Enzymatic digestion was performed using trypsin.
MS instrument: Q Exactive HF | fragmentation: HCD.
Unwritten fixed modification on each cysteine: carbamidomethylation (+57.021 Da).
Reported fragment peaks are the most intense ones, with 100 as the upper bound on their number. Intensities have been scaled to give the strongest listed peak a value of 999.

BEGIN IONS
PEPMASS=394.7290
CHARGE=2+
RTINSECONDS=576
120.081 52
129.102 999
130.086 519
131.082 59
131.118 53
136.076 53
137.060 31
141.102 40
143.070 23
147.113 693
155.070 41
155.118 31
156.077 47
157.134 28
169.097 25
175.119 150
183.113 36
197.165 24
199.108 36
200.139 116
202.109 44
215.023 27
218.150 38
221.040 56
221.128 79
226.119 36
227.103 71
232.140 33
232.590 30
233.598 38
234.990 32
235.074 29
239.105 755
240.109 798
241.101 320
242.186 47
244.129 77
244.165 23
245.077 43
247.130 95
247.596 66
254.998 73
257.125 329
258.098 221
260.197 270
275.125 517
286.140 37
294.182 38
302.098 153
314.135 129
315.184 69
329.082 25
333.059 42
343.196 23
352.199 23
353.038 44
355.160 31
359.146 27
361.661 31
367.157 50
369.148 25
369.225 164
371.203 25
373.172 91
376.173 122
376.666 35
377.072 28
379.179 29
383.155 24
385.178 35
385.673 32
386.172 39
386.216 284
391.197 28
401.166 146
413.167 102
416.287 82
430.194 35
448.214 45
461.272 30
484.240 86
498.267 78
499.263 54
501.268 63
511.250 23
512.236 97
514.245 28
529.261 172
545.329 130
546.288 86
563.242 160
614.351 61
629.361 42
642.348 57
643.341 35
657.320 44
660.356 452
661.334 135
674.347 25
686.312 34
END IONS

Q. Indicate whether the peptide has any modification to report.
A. None.

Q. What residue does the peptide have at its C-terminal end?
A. That is lysine (K).

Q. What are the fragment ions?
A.
147.11: y1 +K
260.20: y2 +L
416.29: y4 +GV
545.33: y5 +E
660.36: y6 +D
244.13: b2 +KD
373.17: b3 +E
430.19: b4 +G
529.26: b5 +V
642.35: b6 +L
129.10: y1-H2O
130.09: y1-NH3
242.19: y2-H2O
226.12: b2-H2O
227.10: b2-NH3
355.16: b3-H2O
413.17: b4-NH3
511.25: b5-H2O
512.24: b5-NH3
501.27: a5
614.35: a6
386.22: precursor-NH3++
286.14: int EGV
302.10: int DEG
401.17: int DEGV

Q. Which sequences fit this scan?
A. KDEGVLK (0.99)

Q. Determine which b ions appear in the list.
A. b2, b3, b4, b5 and b6.

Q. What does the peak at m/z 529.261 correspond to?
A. Ion: b5. m/z: 529.261. Corresponds to the first 5 residues (KDEGV), charge 1+.

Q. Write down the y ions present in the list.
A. y1, y2, y4, y5 and y6.

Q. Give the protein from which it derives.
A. Ribosomal protein S6 kinase alpha-1 (RPS6KA1, Q15418), residues 36 to 42.